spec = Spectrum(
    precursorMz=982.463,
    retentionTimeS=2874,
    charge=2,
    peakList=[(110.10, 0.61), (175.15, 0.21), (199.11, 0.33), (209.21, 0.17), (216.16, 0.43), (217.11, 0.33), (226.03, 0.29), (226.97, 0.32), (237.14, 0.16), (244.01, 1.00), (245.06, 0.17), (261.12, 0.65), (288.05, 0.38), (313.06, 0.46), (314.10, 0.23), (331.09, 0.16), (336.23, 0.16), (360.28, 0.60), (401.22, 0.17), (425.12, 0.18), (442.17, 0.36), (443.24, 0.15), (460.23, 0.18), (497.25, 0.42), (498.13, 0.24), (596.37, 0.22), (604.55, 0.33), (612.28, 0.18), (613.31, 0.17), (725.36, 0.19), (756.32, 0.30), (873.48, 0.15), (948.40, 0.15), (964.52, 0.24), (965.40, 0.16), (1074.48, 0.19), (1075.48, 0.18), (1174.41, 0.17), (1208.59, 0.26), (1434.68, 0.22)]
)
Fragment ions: 110.10 immonium H; 216.16 a2; 226.03 b2-H2O; 226.97 b2-NH3; 244.01 b2; 261.12 y3; 313.06 b3-H2O; 331.09 b3; 360.28 y4; 442.17 b4-H2O; 460.23 b4; 497.25 y5; 596.37 y6; 604.55 y11²⁺; 725.36 y7; 1074.48 b10-H2O
Match: NESEAPEPTHFEVHVGGK (0.99)
Elemental formula: C85H126N24O30; Theoretical neutral mass: 1962.9072 Da; Matched intensity: 56%; Bonds covered: 9 of 17; Protein's organism: Salmonella phage; Neutral mass: 1962.911 Da; Stretches of unproven order: N1-E2, A5-E7, P8-F11, G16-K18

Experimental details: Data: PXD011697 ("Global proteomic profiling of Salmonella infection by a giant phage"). Organism of origin: Salmonella phage SPN3US. Sample conditions: material: cells; medium: M9CA medium with glucose. The protein sample was treated with trypsin for digestion. The measurements were made on Orbitrap Fusion Lumos. Fragments were measured at unit resolution, so match them within 0.5 m/z.